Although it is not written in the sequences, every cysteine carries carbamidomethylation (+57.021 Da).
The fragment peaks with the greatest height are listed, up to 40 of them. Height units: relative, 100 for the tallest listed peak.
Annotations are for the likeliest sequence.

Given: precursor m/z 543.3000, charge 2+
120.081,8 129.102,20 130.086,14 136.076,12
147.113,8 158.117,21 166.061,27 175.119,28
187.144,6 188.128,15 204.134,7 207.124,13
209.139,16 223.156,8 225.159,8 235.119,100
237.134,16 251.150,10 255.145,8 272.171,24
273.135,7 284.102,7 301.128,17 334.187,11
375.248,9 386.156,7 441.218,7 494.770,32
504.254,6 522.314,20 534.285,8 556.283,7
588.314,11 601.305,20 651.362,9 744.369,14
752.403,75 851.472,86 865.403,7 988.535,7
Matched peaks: 175.119 y(1); 207.124 a(2); 209.139 int HV-CO; 223.156 int HI-CO; 235.119 b(2); 237.134 int HV; 251.150 int HI; 255.145 y(2)-NH3; 272.171 y(2); 334.187 b(3); 494.770 y(8) 2+; 522.314 y(4); 534.285 prec-H2O 2+; 651.362 y(5); 752.403 y(6); 851.472 y(7); 988.535 y(8)
Putative IDs:
1. PHVTEHIPR, probability 0.90
Molecular formula: C48H76N16O13 | Bonds covered: 7 of 8 | Source protein: Lanosterol synthase (LSS, P48449) | Location: 472-480 | Protein's organism: Homo sapiens | Observed mass: 1084.585 Da | Residues the ladder does not order: H6-I7

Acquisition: organism=Homo sapiens. The sample: run type: fraction series; strain: HEK293; material: cells; dose: 250 µg peptide; fraction: 06. MS2 fragmentation method: HCD.